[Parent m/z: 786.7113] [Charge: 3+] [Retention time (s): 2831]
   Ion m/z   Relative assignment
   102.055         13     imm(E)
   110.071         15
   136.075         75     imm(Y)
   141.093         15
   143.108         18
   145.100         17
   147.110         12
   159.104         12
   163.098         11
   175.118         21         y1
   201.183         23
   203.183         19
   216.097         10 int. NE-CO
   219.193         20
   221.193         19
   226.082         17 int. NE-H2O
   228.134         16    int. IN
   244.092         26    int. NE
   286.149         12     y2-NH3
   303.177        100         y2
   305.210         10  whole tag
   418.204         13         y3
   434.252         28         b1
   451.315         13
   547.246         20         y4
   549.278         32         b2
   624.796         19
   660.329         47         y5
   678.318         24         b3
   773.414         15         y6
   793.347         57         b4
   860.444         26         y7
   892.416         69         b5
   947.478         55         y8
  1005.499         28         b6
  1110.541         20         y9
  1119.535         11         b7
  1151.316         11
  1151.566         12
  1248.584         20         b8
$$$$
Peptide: [+304.2054]-EN[+0.9840]EN[+0.9840]VINEYSSILEDQR
Posterior probability: 99%
Mods: an iTRAQ 8-plex tag on the N-terminus, deamidation on N2 and deamidation on N4; Elemental formula: C92[13C]7H156N25[15N]O40; Residues whose order the peaks leave open: none

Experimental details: The study asks how obesity changes the protein cargo of circulating small extracellular vesicles (sEVs) and how this affects breast cancer. Plasma sEVs from C57BL/6 mice fed a high fat diet or a matched control diet (4 female and 4 male each) were profiled by iTRAQ 8-plex quantitative proteomics, with all groups pooled into one labelled mixture. Sample details: organism: Mus musculus; strain: C57BL/6; material: circulating small extracellular vesicles from blood; extract: ultracentrifugation-purified small extracellular vesicles, tryptic peptides; diet: control diet and high fat diet samples mixed (iTRAQ). The protease used was trypsin. The experiment used Q Exactive as its mass spectrometer.